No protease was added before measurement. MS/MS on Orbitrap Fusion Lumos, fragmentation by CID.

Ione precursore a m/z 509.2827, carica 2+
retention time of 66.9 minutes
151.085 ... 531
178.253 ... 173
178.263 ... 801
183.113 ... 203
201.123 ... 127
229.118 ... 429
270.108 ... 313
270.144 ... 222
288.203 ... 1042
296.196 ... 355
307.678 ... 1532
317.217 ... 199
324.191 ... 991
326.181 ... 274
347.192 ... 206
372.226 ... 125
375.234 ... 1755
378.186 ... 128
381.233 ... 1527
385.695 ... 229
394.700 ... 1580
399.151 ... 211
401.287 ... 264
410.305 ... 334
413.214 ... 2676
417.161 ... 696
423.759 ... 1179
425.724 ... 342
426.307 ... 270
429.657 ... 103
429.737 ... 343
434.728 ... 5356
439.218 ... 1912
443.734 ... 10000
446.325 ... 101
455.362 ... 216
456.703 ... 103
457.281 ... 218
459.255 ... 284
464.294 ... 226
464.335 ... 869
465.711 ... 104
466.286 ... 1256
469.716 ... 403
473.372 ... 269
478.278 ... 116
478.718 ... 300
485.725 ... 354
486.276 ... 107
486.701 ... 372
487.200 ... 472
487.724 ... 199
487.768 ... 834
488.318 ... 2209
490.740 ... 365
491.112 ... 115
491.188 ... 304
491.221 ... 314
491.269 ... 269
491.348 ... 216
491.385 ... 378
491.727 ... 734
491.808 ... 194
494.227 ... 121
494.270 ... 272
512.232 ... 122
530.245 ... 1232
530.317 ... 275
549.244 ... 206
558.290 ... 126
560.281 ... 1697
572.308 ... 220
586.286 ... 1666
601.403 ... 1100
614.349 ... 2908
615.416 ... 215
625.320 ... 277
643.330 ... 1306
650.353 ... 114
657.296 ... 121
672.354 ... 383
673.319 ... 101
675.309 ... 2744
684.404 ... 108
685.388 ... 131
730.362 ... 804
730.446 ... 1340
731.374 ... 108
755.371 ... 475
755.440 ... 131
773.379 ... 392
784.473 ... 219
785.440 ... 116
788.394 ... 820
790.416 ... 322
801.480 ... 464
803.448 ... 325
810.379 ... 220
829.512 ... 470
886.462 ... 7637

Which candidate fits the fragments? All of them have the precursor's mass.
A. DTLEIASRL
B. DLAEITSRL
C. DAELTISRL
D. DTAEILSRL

Candidate D. Per candidate, the matched b and y ions number 7 for A, 7 for B, 8 for C and 12 for D.

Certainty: high
Labelled peaks: int(LS-18) (183.11) | int(LS) (201.12) | b3-18 (270.11) | y2 (288.20) | y3 (375.23) | b4-18 (399.15) | b4 (417.16) | b8-18(2+) (434.73) | b8(2+) (443.73) | y4 (488.32) | b5-18 (512.23) | b5 (530.25) | y5 (601.40) | b6-18 (625.32) | b6 (643.33) | b7 (730.36) | y6 (730.45) | y7 (801.48) | b8 (886.46)
Likely interfering peptide: EVIDFSHGL, charge 2, m/z 508.76; its peaks: b2 (229.12) | y3 (326.18) | y4 (413.21) | y5 (560.28) | y6 (675.31) | y7 (788.39)